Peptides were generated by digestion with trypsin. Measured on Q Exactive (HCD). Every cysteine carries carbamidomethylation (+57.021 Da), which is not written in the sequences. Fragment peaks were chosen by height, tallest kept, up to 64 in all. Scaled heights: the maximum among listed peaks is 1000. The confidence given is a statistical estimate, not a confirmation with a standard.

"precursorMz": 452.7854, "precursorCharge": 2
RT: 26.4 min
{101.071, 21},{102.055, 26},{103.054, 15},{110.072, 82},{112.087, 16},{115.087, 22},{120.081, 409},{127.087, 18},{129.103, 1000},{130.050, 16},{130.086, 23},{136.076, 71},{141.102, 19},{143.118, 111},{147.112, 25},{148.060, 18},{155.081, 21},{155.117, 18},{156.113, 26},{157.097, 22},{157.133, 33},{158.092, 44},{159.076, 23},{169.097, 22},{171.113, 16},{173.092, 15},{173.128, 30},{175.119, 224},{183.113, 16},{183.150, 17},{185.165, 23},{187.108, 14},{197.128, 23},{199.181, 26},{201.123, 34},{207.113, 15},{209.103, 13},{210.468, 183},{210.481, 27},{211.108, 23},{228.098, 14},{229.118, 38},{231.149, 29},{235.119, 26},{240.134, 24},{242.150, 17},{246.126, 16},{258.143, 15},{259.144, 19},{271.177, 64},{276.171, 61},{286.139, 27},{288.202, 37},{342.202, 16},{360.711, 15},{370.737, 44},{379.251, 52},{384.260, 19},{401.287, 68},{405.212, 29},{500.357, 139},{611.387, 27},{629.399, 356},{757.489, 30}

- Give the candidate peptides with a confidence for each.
  FKEVIIR
Reliability: 0.99
Could also be: none

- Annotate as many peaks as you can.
  immonium E (102.06) | immonium R-NH3 (112.09) | immonium F (120.08) | y1-NH3 (158.09) | y1 (175.12) | internal EV-CO (201.12) | internal EV-H2O (211.11) | internal EV (229.12) | internal KE-H2O (240.13) | internal KE (258.14) | b2-NH3 (259.14) | y2-NH3 (271.18) | b2 (276.17) | y2 (288.20) | internal EVI (342.20) | y6-NH3++ (370.74) | y6++ (379.25) | y3-NH3 (384.26) | y3 (401.29) | b3 (405.21) | y4 (500.36) | y5-H2O (611.39) | y5 (629.40) | y6 (757.49)

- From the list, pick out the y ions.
  y1, y2, y3, y4, y5 and y6.

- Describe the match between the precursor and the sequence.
  The error is +2.3 ppm, given a calculated m/z of 452.7844.

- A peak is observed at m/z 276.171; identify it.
  The ion at m/z 276.171 is b2, corresponding to the first 2 residues (FK), charge 1+.

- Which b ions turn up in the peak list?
  b2 and b3.